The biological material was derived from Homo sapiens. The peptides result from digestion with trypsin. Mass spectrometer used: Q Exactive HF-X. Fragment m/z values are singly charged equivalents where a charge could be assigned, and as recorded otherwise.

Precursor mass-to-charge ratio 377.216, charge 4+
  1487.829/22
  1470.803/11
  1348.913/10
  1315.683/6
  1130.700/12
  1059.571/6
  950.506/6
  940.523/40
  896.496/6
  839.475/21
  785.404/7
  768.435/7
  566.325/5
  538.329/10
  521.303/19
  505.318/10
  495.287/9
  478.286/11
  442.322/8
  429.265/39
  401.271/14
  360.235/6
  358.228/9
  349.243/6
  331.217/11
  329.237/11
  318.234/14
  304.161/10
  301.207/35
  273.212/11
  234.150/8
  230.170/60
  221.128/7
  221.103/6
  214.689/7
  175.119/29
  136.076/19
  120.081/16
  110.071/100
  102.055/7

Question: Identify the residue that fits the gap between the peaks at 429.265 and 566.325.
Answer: Gap of 137.060 observed, consistent with residue mass 137.059 for histidine (H).

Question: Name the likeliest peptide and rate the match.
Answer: [TMT6plex]-AQHTFC[Carbamidomethyl]K[TMT6plex]R
Probability correct: 0.99

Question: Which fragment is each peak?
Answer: imm. H = 110.07, imm. F = 120.08, y1 = 175.12, tag ion = 230.17, a1 = 273.21, b1 = 301.21, a2 = 401.27, b2 = 429.27, a3 = 538.33, b3 = 566.33, y4 = 839.48, y5 = 940.52, y6-H2O = 1059.57